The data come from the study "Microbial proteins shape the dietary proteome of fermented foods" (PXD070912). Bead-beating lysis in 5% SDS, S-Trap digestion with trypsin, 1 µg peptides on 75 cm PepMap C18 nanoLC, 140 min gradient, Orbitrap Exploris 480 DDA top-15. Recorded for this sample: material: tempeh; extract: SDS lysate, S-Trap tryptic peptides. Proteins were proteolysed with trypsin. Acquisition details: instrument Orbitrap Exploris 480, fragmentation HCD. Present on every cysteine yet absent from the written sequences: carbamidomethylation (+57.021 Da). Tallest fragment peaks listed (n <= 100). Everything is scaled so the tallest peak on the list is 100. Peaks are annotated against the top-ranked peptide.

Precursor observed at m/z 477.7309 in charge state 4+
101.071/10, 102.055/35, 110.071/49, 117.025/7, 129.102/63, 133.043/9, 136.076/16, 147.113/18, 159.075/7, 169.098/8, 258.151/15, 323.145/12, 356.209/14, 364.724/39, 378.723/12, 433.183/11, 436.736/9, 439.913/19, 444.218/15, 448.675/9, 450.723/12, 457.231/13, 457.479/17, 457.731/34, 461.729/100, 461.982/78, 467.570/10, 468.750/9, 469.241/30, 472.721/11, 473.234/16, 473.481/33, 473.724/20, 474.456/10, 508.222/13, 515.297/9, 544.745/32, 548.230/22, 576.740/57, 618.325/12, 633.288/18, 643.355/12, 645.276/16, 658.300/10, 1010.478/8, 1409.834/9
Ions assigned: 508.222 (y4) | 645.276 (y5) | 323.145 (y5++) | 433.183 (y7++) | 548.230 (y9++) | 576.740 (y10++) | 633.288 (y11++) | 258.151 (b2) | 515.297 (b4) | 643.355 (b5) | 378.723 (b6++) | 467.570 (b12+++) | 544.745 (y10-CH4SO++) | 473.234 (p-H2O++++) | 473.481 (p-NH3++++) | 101.071 (imm Q) | 102.055 (imm E) | 110.071 (imm H) | 136.076 (imm Y)
Best hit: TRKEQLGTEGYHEM[+15.9949]GR (confident)
Formula: C78H126N26O28S
Theoretical neutral mass: 1906.8956 Da
Explained intensity: 40%
Backbone bonds with an ion: 8 of 15
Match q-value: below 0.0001
Order not fixed by the main ion series: T1-R2, K3-E4, T8-E9, G10-Y11, E13-R16